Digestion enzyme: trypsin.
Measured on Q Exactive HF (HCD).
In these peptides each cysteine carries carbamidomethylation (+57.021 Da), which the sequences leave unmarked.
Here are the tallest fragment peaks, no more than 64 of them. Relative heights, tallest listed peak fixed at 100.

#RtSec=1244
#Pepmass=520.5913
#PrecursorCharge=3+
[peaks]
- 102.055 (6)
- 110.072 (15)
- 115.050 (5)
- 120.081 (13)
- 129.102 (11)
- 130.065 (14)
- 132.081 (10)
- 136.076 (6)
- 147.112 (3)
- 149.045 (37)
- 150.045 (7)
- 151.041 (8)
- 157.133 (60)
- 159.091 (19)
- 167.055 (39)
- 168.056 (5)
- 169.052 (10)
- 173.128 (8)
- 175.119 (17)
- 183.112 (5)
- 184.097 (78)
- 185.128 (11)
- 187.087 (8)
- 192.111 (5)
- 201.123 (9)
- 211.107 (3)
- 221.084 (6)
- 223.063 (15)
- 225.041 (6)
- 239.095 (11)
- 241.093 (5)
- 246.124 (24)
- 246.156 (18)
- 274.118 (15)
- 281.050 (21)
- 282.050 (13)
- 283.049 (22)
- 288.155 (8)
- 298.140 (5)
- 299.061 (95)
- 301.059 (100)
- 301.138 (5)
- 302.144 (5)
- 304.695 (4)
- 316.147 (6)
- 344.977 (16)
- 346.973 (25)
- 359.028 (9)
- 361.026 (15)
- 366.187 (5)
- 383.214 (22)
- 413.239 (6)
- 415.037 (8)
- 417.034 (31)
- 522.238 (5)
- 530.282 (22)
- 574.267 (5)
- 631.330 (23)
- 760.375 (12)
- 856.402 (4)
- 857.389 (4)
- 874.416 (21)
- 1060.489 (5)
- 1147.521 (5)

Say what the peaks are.
102.055,Imm-E
110.072,Imm-H
120.081,Imm-F
157.133,a(2)+
159.091,Imm-W
175.119,y(1)+
185.128,b(2)+
192.111,y(3)++
246.156,y(2)+
366.187,y(3)-NH3+
383.214,y(3)+
413.239,b(3)+
522.238,y(8)-NH3++
530.282,y(4)+
574.267,y(9)++
631.330,y(5)+
760.375,y(6)+
856.402,y(7)-H2O+
857.389,y(7)-NH3+
874.416,y(7)+
1060.489,y(8)+
1147.521,y(9)+

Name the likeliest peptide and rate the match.
  ALK(+100.02)SWNETFHAR - 90%

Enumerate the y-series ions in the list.
y1, y2, y3, y4, y5, y6, y7, y8 and y9.

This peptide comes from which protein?
ATP synthase peripheral stalk subunit d, mitochondrial (Atp5pd, Q9DCX2), residues 30 to 41.